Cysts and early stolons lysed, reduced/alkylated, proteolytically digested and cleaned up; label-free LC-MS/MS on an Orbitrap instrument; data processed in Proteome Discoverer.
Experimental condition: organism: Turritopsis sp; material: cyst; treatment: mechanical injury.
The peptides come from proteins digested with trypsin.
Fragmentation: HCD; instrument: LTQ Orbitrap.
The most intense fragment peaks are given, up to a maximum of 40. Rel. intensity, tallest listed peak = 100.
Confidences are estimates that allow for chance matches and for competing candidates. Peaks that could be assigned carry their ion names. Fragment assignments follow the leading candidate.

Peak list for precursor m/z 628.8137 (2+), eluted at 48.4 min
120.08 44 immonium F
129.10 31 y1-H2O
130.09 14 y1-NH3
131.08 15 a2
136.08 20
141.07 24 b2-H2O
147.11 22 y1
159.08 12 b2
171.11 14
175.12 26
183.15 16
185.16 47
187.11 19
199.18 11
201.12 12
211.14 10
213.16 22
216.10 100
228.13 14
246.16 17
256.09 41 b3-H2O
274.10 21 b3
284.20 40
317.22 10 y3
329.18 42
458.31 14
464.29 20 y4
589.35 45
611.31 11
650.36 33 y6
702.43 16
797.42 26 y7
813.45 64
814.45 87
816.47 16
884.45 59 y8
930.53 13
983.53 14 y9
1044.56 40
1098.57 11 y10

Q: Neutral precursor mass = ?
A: 1255.613 Da, which is the difference m/z − 1.00728 multiplied by 2.

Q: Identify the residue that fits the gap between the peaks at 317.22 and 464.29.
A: Gap of 147.07 observed, consistent with residue mass 147.07 for phenylalanine (F).

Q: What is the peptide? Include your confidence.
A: GTDVSFGEFGLK 99%

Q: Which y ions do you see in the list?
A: y1, y3, y4, y6, y7, y8, y9 and y10.

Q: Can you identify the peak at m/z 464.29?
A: The identity of the m/z 464.29 peak is y4: the last 4 residues (FGLK), charge 1+.